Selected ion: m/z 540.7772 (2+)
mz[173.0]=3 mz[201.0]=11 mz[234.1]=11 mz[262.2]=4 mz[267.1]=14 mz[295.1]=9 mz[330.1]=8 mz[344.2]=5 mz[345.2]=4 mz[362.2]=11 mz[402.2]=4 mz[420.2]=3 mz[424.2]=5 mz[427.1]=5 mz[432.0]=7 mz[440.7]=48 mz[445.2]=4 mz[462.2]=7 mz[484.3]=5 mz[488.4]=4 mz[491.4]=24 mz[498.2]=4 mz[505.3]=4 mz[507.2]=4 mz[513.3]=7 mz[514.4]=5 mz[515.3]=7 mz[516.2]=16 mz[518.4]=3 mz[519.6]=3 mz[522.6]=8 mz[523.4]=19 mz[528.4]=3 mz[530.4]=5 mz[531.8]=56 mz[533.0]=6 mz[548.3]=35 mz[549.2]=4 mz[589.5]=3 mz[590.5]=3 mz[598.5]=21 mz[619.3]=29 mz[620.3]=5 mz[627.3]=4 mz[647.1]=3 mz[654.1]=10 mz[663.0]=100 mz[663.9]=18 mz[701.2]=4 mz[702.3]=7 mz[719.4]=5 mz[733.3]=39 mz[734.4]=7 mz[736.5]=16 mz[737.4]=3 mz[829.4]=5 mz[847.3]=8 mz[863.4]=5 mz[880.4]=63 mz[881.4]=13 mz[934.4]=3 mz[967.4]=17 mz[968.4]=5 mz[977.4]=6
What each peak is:
* 234.1 = y2 +SK
* 362.2 = y3 +Q
* 548.3 = y4 +W
* 619.3 = y5 +A
* 733.3 = y6 +N
* 880.4 = y7 +F
* 440.7 = y7^2+
* 967.4 = y8 +S
* 201.0 = b2 +LS
* 462.2 = b4 +FN
* 719.4 = b6 +AW
* 847.3 = b7 +Q
* 934.4 = b8 +S
* 344.2 = y3-18
* 863.4 = y7-17
* 330.1 = b3-18
* 445.2 = b4-17
* 515.3 = b5-18
* 516.2 = b5-17
* 702.3 = b6-17
* 829.4 = b7-18
* 173.0 = a2
* 505.3 = a5
* 531.8 = precursor-18^2+
* 549.2 = y4 iso1
* 620.3 = y5 iso1
* 734.4 = y6 iso1
* 881.4 = y7 iso1
* 968.4 = y8 iso1
Plausible peptides: {"LSFNAWQSK": "very strong, 99%"}
Mods: none
Precursor mass error: -0.1 ppm
Share of listed intensity explained: 56%
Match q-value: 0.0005
Precursor neutral mass: 1079.540 Da
Stretches of unproven order: none

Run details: Proteins were digested with trypsin. For these measurements the instrument was LTQ Orbitrap Velos and fragmentation was done by CID. Fragment tolerance: 0.5 m/z.